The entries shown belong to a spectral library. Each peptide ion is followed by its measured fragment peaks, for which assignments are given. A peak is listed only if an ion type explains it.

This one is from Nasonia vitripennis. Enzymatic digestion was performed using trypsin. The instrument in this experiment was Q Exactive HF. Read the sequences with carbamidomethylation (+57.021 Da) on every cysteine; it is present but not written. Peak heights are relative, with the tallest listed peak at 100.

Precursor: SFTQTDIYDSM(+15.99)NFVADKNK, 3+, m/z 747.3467
207.112|100 = a2; 219.149|12 = int. FV-28; 230.113|25 = int. TQ; 235.107|29 = b2
247.143|11 = int. FV; 261.155|10 = y2; 330.166|10 = int. TDI; 336.153|8 = b3
389.248|10 = y3; 504.274|12 = y4; 575.316|28 = y5; 674.381|20 = y6
724.323|20 = y12^2; 780.867|11 = y13^2; 821.446|9 = y7; 838.384|12 = y14^2
856.908|5 = y15-64^2; 857.416|10 = y15-64^2 13C; 888.912|25 = y15^2; 935.481|10 = y8
944.422|16 = y16-17^2; 1003.458|17 = y17^2; 1169.552|10 = y10; 1267.563|11 = y11-17
1284.590|10 = y11; 1447.652|11 = y12
Confidence: 99%